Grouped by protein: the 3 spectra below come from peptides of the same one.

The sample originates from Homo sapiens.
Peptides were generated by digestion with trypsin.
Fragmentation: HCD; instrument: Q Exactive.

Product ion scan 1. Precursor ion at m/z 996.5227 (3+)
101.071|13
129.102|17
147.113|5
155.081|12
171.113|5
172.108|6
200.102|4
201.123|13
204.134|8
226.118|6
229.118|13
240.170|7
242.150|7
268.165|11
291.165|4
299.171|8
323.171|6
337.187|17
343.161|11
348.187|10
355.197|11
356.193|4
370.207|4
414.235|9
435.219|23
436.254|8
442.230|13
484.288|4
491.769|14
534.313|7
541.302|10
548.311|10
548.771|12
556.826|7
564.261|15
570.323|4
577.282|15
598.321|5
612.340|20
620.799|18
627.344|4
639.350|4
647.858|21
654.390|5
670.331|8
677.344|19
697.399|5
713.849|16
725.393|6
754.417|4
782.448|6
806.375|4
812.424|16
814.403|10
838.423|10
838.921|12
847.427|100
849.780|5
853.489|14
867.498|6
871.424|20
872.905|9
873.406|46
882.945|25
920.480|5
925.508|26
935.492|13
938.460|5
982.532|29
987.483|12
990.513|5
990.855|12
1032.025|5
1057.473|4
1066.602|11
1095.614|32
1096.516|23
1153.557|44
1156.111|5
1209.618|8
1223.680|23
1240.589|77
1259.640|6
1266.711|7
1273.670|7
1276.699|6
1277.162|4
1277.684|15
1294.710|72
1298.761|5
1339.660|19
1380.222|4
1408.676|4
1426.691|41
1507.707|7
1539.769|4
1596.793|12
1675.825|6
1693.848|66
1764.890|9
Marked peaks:
* 847.427 = y18^2+
* 1240.589 = y13
* 1294.710 = b14
* 1693.848 = y18
* 1153.557 = y12
* 1426.691 = y15
* 1095.614 = b12
* 982.532 = b11
* 925.508 = b10
* 882.945 = y19^2+
* 1223.680 = b13
* 435.219 = y5
* 647.858 = b14^2+
* 871.424 = y9
* 612.340 = b13^2+
* 677.344 = y7
* 1339.660 = y14
* 620.799 = y13^2+
* 129.102 = y1-H2O
* 713.849 = y15^2+
* 812.424 = b9
* 1277.684 = b14-NH3
* 577.282 = y12^2+
* 564.261 = y6
* 491.769 = b11^2+
* 229.118 = b2
* 442.230 = b5
* 201.123 = a2
* 101.071 = immonium Q
* 1596.793 = y17
* 990.855 = prec-H2O^3+ 13C
* 548.771 = y11^2+
* 838.921 = y18-NH3^2+
* 155.081 = internal PG
* 268.165 = internal PGL
* 343.161 = b4
* 355.197 = internal PGLS
* 548.311 = b12^2+
* 838.423 = y18-H2O^2+
* 348.187 = y4
* 814.403 = y8
* 1764.890 = y19
* 414.235 = a5
* 670.331 = y14^2+
* 299.171 = internal GQI
* 1209.618 = y26^2+
* 204.134 = y2
* 1266.711 = a14
* 242.150 = internal QI
* 1273.670 = y27^2+
* 1675.825 = y18-H2O
* 172.108 = internal QA-CO
* 226.118 = internal PQ
* 1276.699 = b14-H2O
* 171.113 = internal IG
* 1032.025 = y22^2+
* 1156.111 = b25^2+
* 938.460 = y20-NH3^2+
* 147.113 = y1
* 920.480 = y30^3+
* 990.513 = prec-H2O^3+
* 291.165 = y3
* 200.102 = internal QA
* 627.344 = b7
* 1380.222 = y30^2+
* 1408.676 = y15-H2O
* 370.207 = internal GLQA
* 1539.769 = y16
* 639.350 = b14-NH3^2+
* 356.193 = internal GGQI
* 1277.162 = b27^2+
* 570.323 = b6
First choice: VEGGVKGGQIGLQAPGLSVSGPQGHLESGSGK
Assignment confidence: confident, 99%

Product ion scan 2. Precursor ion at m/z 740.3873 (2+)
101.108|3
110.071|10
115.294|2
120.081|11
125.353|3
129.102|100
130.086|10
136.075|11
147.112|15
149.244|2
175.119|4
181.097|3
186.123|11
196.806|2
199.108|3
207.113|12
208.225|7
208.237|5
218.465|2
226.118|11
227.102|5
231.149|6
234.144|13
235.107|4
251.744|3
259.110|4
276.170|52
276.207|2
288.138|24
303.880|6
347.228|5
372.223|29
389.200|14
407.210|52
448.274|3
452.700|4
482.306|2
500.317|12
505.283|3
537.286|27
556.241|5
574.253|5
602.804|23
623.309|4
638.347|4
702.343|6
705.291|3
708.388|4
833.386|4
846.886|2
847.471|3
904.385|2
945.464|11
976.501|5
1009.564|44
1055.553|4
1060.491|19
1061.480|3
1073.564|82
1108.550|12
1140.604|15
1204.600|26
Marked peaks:
* 129.102 = y1-H2O
* 1073.564 = y9
* 276.170 = b2
* 407.210 = b3
* 1009.564 = y9-CH4SO
* 372.223 = y3
* 537.286 = y9^2+
* 1204.600 = y10
* 602.804 = y10^2+
* 147.112 = y1
* 1140.604 = y10-CH4SO
* 389.200 = b3-H2O
* 500.317 = y4
* 1108.550 = b9
* 226.118 = internal PQ
* 120.081 = immonium F
* 130.086 = y1-NH3
* 702.343 = internal PEM[+15.9949]SIK
* 574.253 = internal PEM[+15.9949]SI
* 227.102 = internal PE
* 708.388 = prec-CH4SO^2+
* 1055.553 = y9-H2O
* 199.108 = internal PE-CO
* 505.283 = y9-CH4SO^2+
* 847.471 = y7
* 101.108 = immonium K
* 482.306 = y4-H2O
First choice: FKMPEM[+15.9949]SIKPQK
Assignment confidence: confident, 99%
Probably co-isolated: YAGKDGYNYTLSK [z=2] - y2 234.144, b2 235.107, y3 347.228, y4 448.274, y8 945.464, y9 1060.491

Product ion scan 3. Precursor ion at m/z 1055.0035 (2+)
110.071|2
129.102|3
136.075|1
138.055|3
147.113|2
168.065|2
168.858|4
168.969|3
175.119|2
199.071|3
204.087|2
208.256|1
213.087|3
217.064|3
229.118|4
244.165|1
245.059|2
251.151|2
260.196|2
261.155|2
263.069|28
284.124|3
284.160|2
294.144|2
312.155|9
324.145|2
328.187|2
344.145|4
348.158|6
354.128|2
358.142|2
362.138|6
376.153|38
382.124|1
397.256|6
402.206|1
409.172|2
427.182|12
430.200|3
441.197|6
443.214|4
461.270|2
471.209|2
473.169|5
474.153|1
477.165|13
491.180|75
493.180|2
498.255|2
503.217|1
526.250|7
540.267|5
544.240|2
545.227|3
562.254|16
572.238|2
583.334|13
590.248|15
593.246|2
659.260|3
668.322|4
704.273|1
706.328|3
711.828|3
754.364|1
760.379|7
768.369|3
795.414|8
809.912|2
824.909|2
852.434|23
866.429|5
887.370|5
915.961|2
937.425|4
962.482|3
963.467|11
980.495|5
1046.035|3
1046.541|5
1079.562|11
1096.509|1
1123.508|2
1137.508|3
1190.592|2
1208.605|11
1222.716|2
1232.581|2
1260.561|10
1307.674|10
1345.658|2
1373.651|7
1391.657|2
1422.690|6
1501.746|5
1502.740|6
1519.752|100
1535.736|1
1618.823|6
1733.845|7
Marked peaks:
* 1519.752 = y13
* 491.180 = b4
* 376.153 = b3
* 263.069 = b2
* 852.434 = y7
* 562.254 = a5
* 590.248 = b5
* 583.334 = y4
* 427.182 = b4-CH4SO
* 1208.605 = y10
* 1079.562 = y9
* 963.467 = y8-NH3
* 1307.674 = y11
* 312.155 = b3-CH4SO
* 795.414 = y6
* 760.379 = y13^2+
* 1733.845 = y15
* 526.250 = b5-CH4SO
* 397.256 = y3
* 441.197 = internal PDVE
* 348.158 = a3
* 1502.740 = y13-H2O 13C
* 1618.823 = y14
* 1422.690 = y12
* 980.495 = y8
* 1501.746 = y13-H2O
* 540.267 = internal PDVEV
* 473.169 = b4-H2O
* 344.145 = internal DID
* 229.118 = internal DI
* 668.322 = internal PDVEVQ
* 443.214 = internal DIDV
* 129.102 = y1-H2O
* 962.482 = y8-H2O
* 213.087 = internal PD
* 199.071 = b2-CH4SO
* 1190.592 = y10-H2O
* 324.145 = internal WH
* 358.142 = b3-H2O
* 251.151 = internal HL
* 147.113 = y1
* 260.196 = y2
* 110.071 = immonium H
* 572.238 = b5-H2O
* 245.059 = b2-H2O
* 809.912 = y14^2+
* 328.187 = internal IDV
First choice: M[+15.9949]DIDVPDVEVQGPDWHLK
Assignment confidence: confident, 99%

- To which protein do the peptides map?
  Neuroblast differentiation-associated protein AHNAK (AHNAK, Q09666).